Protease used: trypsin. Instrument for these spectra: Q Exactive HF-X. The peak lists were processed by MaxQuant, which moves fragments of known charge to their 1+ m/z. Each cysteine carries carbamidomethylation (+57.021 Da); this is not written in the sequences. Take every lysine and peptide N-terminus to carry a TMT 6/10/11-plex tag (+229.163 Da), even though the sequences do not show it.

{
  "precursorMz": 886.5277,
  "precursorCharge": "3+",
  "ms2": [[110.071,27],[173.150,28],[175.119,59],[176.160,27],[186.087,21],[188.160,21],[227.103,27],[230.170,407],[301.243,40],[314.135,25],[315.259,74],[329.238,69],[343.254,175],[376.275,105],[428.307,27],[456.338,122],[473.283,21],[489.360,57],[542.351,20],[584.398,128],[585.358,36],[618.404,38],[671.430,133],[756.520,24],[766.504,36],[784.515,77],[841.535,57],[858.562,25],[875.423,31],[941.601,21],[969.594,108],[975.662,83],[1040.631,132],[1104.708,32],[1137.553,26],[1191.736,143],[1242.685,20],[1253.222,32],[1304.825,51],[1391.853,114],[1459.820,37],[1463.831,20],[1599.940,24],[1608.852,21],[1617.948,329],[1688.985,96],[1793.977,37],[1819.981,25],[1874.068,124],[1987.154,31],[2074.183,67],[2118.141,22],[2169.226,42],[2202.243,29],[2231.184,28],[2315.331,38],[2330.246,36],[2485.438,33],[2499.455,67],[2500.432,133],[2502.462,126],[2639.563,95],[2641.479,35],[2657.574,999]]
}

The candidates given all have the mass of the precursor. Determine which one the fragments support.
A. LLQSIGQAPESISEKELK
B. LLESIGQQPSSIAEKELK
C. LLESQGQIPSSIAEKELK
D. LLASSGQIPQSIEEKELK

A fits best. A count of matched b and y ions gives 24 for A, 10 for B, 10 for C and 10 for D.

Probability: 0.99
Identified fragments:
376.275	y1
489.360	y2
618.404	y3
975.662	y4
1104.708	y5
1191.736	y6
1304.825	y7
1391.853	y8
1617.948	y10
1688.985	y11
1874.068	y13
1987.154	y14
2074.183	y15
2202.243	y16
2315.331	y17
343.254	b1
456.338	b2
584.398	b3
671.430	b4
784.515	b5
841.535	b6
969.594	b7
1040.631	b8
2169.226	b16
1599.940	y10-H2O
766.504	b5-H2O
315.259	a1
756.520	a5
941.601	a7
2657.574	parent
186.087	internal GQ
227.103	internal PE
314.135	internal PES
230.170	tag ion